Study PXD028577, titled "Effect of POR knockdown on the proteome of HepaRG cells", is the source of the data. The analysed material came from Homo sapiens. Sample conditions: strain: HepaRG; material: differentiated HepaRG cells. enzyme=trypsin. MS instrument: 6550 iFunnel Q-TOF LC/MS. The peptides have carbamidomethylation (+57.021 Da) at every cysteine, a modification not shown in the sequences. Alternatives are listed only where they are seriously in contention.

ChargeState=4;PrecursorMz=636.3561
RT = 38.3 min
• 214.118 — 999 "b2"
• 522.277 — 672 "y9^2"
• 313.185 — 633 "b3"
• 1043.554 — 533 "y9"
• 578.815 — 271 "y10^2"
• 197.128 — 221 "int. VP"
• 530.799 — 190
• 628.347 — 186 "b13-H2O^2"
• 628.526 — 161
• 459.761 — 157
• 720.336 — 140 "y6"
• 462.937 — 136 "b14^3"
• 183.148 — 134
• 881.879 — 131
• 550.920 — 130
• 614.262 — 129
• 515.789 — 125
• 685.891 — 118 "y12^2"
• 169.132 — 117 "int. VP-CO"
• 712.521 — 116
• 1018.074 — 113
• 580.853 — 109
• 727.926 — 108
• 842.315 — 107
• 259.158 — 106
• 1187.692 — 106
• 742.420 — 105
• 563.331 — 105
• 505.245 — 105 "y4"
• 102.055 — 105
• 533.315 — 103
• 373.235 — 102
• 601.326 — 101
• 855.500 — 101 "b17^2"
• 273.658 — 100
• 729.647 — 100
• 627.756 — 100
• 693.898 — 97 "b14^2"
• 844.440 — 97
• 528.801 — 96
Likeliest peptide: VNVPVIGGHAGK[+43.0058]TIIPLISQCTPK
Reliability: unlikely, 30%
Other possibilities: anything else, likely, 70%